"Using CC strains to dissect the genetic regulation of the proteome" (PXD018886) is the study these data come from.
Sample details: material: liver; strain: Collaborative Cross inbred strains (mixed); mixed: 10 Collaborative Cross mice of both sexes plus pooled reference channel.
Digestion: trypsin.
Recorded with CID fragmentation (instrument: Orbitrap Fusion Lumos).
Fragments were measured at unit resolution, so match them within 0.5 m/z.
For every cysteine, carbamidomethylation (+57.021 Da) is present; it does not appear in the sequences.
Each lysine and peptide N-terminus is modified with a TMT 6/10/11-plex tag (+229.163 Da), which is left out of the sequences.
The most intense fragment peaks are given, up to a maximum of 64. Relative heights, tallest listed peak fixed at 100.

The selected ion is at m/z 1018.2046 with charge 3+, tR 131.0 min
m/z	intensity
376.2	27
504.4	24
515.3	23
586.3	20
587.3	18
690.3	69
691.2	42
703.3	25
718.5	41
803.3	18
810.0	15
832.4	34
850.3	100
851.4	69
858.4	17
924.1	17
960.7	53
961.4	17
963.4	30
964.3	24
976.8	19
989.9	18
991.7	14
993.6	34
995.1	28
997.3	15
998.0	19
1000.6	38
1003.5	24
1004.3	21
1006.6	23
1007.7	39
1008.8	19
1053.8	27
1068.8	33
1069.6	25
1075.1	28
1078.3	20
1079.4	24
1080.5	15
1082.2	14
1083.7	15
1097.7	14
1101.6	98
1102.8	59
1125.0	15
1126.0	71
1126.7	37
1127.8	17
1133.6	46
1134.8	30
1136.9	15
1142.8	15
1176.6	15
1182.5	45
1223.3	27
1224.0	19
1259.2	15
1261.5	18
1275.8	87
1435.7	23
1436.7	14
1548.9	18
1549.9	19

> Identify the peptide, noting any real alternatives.
SVVSTFPMGSNVLDQQLGCLWQK (99%)

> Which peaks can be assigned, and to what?
y1 at 376.2; y2 at 504.4; b3 at 515.3; y3 at 690.3; b5 at 703.3; b12++ at 718.5; y4 at 803.3; b14++ at 832.4; b16++ at 960.7; y5 at 963.4; y6-NH3 at 1003.5; y16++ at 1053.8; b19++ at 1126.0; y7 at 1133.6; b20++ at 1182.5; y8 at 1261.5; b12 at 1435.7; b12 M+1 at 1436.7

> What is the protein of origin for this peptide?
WD repeat-containing protein 1 (Wdr1, O88342), residues 267 to 289.

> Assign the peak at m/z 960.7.
The ion at m/z 960.7 is b16++, corresponding to the first 16 residues (SVVSTFPMGSNVLDQQ), charge 2+.

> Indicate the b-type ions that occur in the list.
b3, b5, b12, b14, b16, b19 and b20.

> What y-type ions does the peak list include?
y1, y2, y3, y4, y5, y7, y8 and y16.